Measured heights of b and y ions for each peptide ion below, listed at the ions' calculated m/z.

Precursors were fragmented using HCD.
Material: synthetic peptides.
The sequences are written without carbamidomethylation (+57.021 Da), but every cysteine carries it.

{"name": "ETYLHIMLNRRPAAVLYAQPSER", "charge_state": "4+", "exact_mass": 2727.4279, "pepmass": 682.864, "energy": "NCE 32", "ions": [
  {"mass": 175.119, "abundance": 12, "annotation": "y1"},
  {"mass": 231.098, "abundance": 5, "annotation": "b2"},
  {"mass": 244.627, "abundance": 17, "annotation": "y4^2+"},
  {"mass": 391.194, "abundance": 9, "annotation": "y3"},
  {"mass": 394.161, "abundance": 2, "annotation": "b3"},
  {"mass": 488.246, "abundance": 100, "annotation": "y4"},
  {"mass": 589.323, "abundance": 2, "annotation": "b15^3+"},
  {"mass": 616.305, "abundance": 18, "annotation": "y5"},
  {"mass": 627.017, "abundance": 3, "annotation": "b16^3+"},
  {"mass": 644.304, "abundance": 1, "annotation": "b5"},
  {"mass": 658.023, "abundance": 2, "annotation": "y17^3+"},
  {"mass": 687.342, "abundance": 18, "annotation": "y6"},
  {"mass": 695.718, "abundance": 8, "annotation": "y18^3+"},
  {"mass": 705.051, "abundance": 4, "annotation": "b18^3+"},
  {"mass": 741.404, "abundance": 26, "annotation": "y19^3+"},
  {"mass": 757.388, "abundance": 3, "annotation": "b6"},
  {"mass": 779.099, "abundance": 15, "annotation": "y20^3+"},
  {"mass": 780.088, "abundance": 8, "annotation": "b20^3+"},
  {"mass": 833.453, "abundance": 27, "annotation": "y21^3+"},
  {"mass": 850.405, "abundance": 8, "annotation": "y7"},
  {"mass": 867.136, "abundance": 6, "annotation": "y22^3+"},
  {"mass": 883.480, "abundance": 9, "annotation": "b15^2+"},
  {"mass": 940.022, "abundance": 17, "annotation": "b16^2+"},
  {"mass": 963.489, "abundance": 2, "annotation": "y8"},
  {"mass": 1021.554, "abundance": 9, "annotation": "b17^2+"},
  {"mass": 1043.073, "abundance": 5, "annotation": "y18^2+"},
  {"mass": 1057.072, "abundance": 10, "annotation": "b18^2+"},
  {"mass": 1121.102, "abundance": 3, "annotation": "b19^2+"}
]}

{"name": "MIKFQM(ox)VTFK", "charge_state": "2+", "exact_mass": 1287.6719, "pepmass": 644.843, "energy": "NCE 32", "ions": [
  {"mass": 147.113, "abundance": 33, "annotation": "y1"},
  {"mass": 245.132, "abundance": 22, "annotation": "b2"},
  {"mass": 294.181, "abundance": 23, "annotation": "y2"},
  {"mass": 373.227, "abundance": 5, "annotation": "b3"},
  {"mass": 395.229, "abundance": 20, "annotation": "y3"},
  {"mass": 458.733, "abundance": 2, "annotation": "y7^2+"},
  {"mass": 494.297, "abundance": 9, "annotation": "y4"},
  {"mass": 498.256, "abundance": 2, "annotation": "b8^2+"},
  {"mass": 520.295, "abundance": 14, "annotation": "b4"},
  {"mass": 522.781, "abundance": 100, "annotation": "y8^2+"},
  {"mass": 579.323, "abundance": 19, "annotation": "y9^2+"},
  {"mass": 641.333, "abundance": 13, "annotation": "y5"},
  {"mass": 648.354, "abundance": 3, "annotation": "b5"},
  {"mass": 769.391, "abundance": 21, "annotation": "y6"},
  {"mass": 795.389, "abundance": 3, "annotation": "b6"},
  {"mass": 894.458, "abundance": 3, "annotation": "b7"},
  {"mass": 916.460, "abundance": 67, "annotation": "y7"},
  {"mass": 995.505, "abundance": 3, "annotation": "b8"},
  {"mass": 1044.555, "abundance": 43, "annotation": "y8"},
  {"mass": 1142.574, "abundance": 3, "annotation": "b9"},
  {"mass": 1157.639, "abundance": 5, "annotation": "y9"}
]}

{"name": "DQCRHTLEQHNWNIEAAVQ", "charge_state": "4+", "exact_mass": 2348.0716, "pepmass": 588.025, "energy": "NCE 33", "ions": [
  {"mass": 147.076, "abundance": 100, "annotation": "y1"},
  {"mass": 244.093, "abundance": 10, "annotation": "b2"},
  {"mass": 246.145, "abundance": 10, "annotation": "y2"},
  {"mass": 399.669, "abundance": 2, "annotation": "b6^2+"},
  {"mass": 535.904, "abundance": 3, "annotation": "b12^3+"},
  {"mass": 573.918, "abundance": 43, "annotation": "b13^3+"},
  {"mass": 611.613, "abundance": 11, "annotation": "b14^3+"},
  {"mass": 653.291, "abundance": 4, "annotation": "b10^2+"},
  {"mass": 654.627, "abundance": 10, "annotation": "b15^3+"},
  {"mass": 655.318, "abundance": 4, "annotation": "y11^2+"},
  {"mass": 710.313, "abundance": 11, "annotation": "b11^2+"},
  {"mass": 803.352, "abundance": 11, "annotation": "b12^2+"},
  {"mass": 860.374, "abundance": 41, "annotation": "b13^2+"},
  {"mass": 916.916, "abundance": 13, "annotation": "b14^2+"},
  {"mass": 981.437, "abundance": 15, "annotation": "b15^2+"},
  {"mass": 1016.956, "abundance": 16, "annotation": "b16^2+"},
  {"mass": 1052.474, "abundance": 5, "annotation": "b17^2+"}
]}

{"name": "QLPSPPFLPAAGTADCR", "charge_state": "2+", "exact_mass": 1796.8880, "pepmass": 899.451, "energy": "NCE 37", "ions": [
  {"mass": 175.119, "abundance": 8, "annotation": "y1"},
  {"mass": 242.150, "abundance": 8, "annotation": "b2"},
  {"mass": 335.150, "abundance": 62, "annotation": "y2"},
  {"mass": 339.203, "abundance": 3, "annotation": "b3"},
  {"mass": 450.177, "abundance": 1, "annotation": "y3"},
  {"mass": 459.709, "abundance": 6, "annotation": "y9^2+"},
  {"mass": 516.251, "abundance": 3, "annotation": "y10^2+"},
  {"mass": 521.214, "abundance": 2, "annotation": "y4"},
  {"mass": 638.311, "abundance": 2, "annotation": "y12^2+"},
  {"mass": 679.283, "abundance": 9, "annotation": "y6"},
  {"mass": 686.838, "abundance": 44, "annotation": "y13^2+"},
  {"mass": 750.320, "abundance": 9, "annotation": "y7"},
  {"mass": 821.357, "abundance": 6, "annotation": "y8"},
  {"mass": 918.410, "abundance": 100, "annotation": "y9"},
  {"mass": 1031.494, "abundance": 16, "annotation": "y10"},
  {"mass": 1178.562, "abundance": 10, "annotation": "y11"},
  {"mass": 1275.615, "abundance": 26, "annotation": "y12"},
  {"mass": 1372.668, "abundance": 18, "annotation": "y13"},
  {"mass": 1459.700, "abundance": 4, "annotation": "y14"},
  {"mass": 1556.753, "abundance": 17, "annotation": "y15"}
]}

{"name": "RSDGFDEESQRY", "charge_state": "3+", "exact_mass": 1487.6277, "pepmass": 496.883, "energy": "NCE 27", "ions": [
  {"mass": 182.081, "abundance": 6, "annotation": "y1"},
  {"mass": 233.624, "abundance": 1, "annotation": "y3^2+"},
  {"mass": 244.140, "abundance": 1, "annotation": "b2"},
  {"mass": 277.140, "abundance": 7, "annotation": "y4^2+"},
  {"mass": 282.132, "abundance": 1, "annotation": "b5^2+"},
  {"mass": 338.182, "abundance": 14, "annotation": "y2"},
  {"mass": 339.646, "abundance": 4, "annotation": "b6^2+"},
  {"mass": 341.661, "abundance": 1, "annotation": "y5^2+"},
  {"mass": 359.167, "abundance": 9, "annotation": "b3"},
  {"mass": 404.167, "abundance": 1, "annotation": "b7^2+"},
  {"mass": 406.183, "abundance": 1, "annotation": "y6^2+"},
  {"mass": 416.189, "abundance": 51, "annotation": "b4"},
  {"mass": 463.696, "abundance": 1, "annotation": "y7^2+"},
  {"mass": 466.241, "abundance": 22, "annotation": "y3"},
  {"mass": 468.688, "abundance": 1, "annotation": "b8^2+"},
  {"mass": 512.204, "abundance": 1, "annotation": "b9^2+"},
  {"mass": 553.273, "abundance": 100, "annotation": "y4"},
  {"mass": 563.257, "abundance": 70, "annotation": "b5"},
  {"mass": 654.284, "abundance": 8, "annotation": "b11^2+"},
  {"mass": 678.284, "abundance": 77, "annotation": "b6"},
  {"mass": 682.315, "abundance": 53, "annotation": "y5"},
  {"mass": 807.327, "abundance": 44, "annotation": "b7"},
  {"mass": 811.358, "abundance": 17, "annotation": "y6"},
  {"mass": 926.385, "abundance": 7, "annotation": "y7"},
  {"mass": 936.369, "abundance": 8, "annotation": "b8"}
]}

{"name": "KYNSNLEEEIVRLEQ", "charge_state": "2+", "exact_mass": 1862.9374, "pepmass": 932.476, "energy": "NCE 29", "ions": [
  {"mass": 147.076, "abundance": 24, "annotation": "y1"},
  {"mass": 276.119, "abundance": 5, "annotation": "y2"},
  {"mass": 292.166, "abundance": 31, "annotation": "b2"},
  {"mass": 406.208, "abundance": 22, "annotation": "b3"},
  {"mass": 493.241, "abundance": 12, "annotation": "b4"},
  {"mass": 545.304, "abundance": 57, "annotation": "y4"},
  {"mass": 554.251, "abundance": 4, "annotation": "b9^2+"},
  {"mass": 607.283, "abundance": 12, "annotation": "b5"},
  {"mass": 644.373, "abundance": 41, "annotation": "y5"},
  {"mass": 720.367, "abundance": 23, "annotation": "b6"},
  {"mass": 729.875, "abundance": 9, "annotation": "y12^2+"},
  {"mass": 738.378, "abundance": 32, "annotation": "b12^2+"},
  {"mass": 757.457, "abundance": 37, "annotation": "y6"},
  {"mass": 786.897, "abundance": 4, "annotation": "y13^2+"},
  {"mass": 794.920, "abundance": 19, "annotation": "b13^2+"},
  {"mass": 849.410, "abundance": 19, "annotation": "b7"},
  {"mass": 859.441, "abundance": 100, "annotation": "b14^2+"},
  {"mass": 868.429, "abundance": 37, "annotation": "y14^2+"},
  {"mass": 886.499, "abundance": 45, "annotation": "y7"},
  {"mass": 978.453, "abundance": 10, "annotation": "b8"},
  {"mass": 1015.542, "abundance": 64, "annotation": "y8"},
  {"mass": 1107.495, "abundance": 12, "annotation": "b9"},
  {"mass": 1144.584, "abundance": 82, "annotation": "y9"},
  {"mass": 1220.579, "abundance": 10, "annotation": "b10"},
  {"mass": 1257.668, "abundance": 37, "annotation": "y10"},
  {"mass": 1319.648, "abundance": 7, "annotation": "b11"},
  {"mass": 1371.711, "abundance": 18, "annotation": "y11"},
  {"mass": 1458.743, "abundance": 12, "annotation": "y12"}
]}

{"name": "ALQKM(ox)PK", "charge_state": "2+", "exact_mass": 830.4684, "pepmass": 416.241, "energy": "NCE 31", "ions": [
  {"mass": 147.113, "abundance": 100, "annotation": "y1"},
  {"mass": 244.166, "abundance": 49, "annotation": "y2"},
  {"mass": 324.181, "abundance": 14, "annotation": "y5^2+"},
  {"mass": 380.723, "abundance": 28, "annotation": "y6^2+"},
  {"mass": 519.296, "abundance": 23, "annotation": "y4"},
  {"mass": 647.354, "abundance": 29, "annotation": "y5"}
]}

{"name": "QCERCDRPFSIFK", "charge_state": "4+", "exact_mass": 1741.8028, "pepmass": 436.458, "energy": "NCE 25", "ions": [
  {"mass": 147.113, "abundance": 54, "annotation": "y1"},
  {"mass": 204.136, "abundance": 3, "annotation": "y3^2+"},
  {"mass": 294.181, "abundance": 64, "annotation": "y2"},
  {"mass": 369.713, "abundance": 5, "annotation": "y6^2+"},
  {"mass": 407.265, "abundance": 18, "annotation": "y3"},
  {"mass": 442.564, "abundance": 100, "annotation": "y10^3+"},
  {"mass": 447.763, "abundance": 13, "annotation": "y7^2+"},
  {"mass": 485.578, "abundance": 100, "annotation": "y11^3+"},
  {"mass": 494.297, "abundance": 23, "annotation": "y4"},
  {"mass": 505.277, "abundance": 17, "annotation": "y8^2+"},
  {"mass": 532.906, "abundance": 20, "annotation": "b12^3+"},
  {"mass": 538.922, "abundance": 61, "annotation": "y12^3+"},
  {"mass": 585.292, "abundance": 21, "annotation": "y9^2+"},
  {"mass": 668.780, "abundance": 10, "annotation": "b10^2+"},
  {"mass": 725.322, "abundance": 24, "annotation": "b11^2+"},
  {"mass": 738.419, "abundance": 6, "annotation": "y6"}
]}

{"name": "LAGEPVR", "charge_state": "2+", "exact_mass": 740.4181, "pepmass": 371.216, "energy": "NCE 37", "ions": [
  {"mass": 175.119, "abundance": 34, "annotation": "y1"},
  {"mass": 185.128, "abundance": 5, "annotation": "b2"},
  {"mass": 242.150, "abundance": 37, "annotation": "b3"},
  {"mass": 371.240, "abundance": 31, "annotation": "y3"},
  {"mass": 500.283, "abundance": 100, "annotation": "y4"},
  {"mass": 628.341, "abundance": 47, "annotation": "y6"}
]}